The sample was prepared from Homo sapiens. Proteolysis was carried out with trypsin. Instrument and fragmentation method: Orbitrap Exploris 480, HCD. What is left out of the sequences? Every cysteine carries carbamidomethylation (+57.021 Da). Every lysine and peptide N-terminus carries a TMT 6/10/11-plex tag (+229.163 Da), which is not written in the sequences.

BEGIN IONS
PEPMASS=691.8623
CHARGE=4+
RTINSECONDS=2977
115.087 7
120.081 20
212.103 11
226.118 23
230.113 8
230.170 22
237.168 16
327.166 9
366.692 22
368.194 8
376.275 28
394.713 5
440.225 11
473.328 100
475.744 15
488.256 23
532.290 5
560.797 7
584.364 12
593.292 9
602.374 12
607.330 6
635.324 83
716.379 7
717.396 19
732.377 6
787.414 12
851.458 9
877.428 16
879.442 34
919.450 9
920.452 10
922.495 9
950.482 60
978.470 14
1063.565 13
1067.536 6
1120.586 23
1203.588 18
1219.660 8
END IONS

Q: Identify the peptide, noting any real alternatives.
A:
1. EEFPFALGVQTLPQTCDEPK - 0.99

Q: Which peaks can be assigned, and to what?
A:
120.081	Imm-F
212.103	int. QT-H2O
226.118	int. PQ
230.113	int. QT
230.170	intact tag
237.168	y2 2+
327.166	int. PQT
376.275	y1
473.328	y2
488.256	b2
584.364	y3-H2O
593.292	y8-H2O 2+
602.374	y3
607.330	a3
635.324	b3
717.396	y4
732.377	b4
877.428	y5
879.442	b5
950.482	b6
978.470	y6
1063.565	b7
1120.586	b8
1203.588	y8
1219.660	b9

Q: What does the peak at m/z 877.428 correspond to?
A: At m/z 877.428: y5, corresponding to the last 5 residues (CDEPK), charge 1+.

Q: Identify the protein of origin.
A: Alpha-2-macroglobulin (A2M, P01023), residues 1337 to 1356.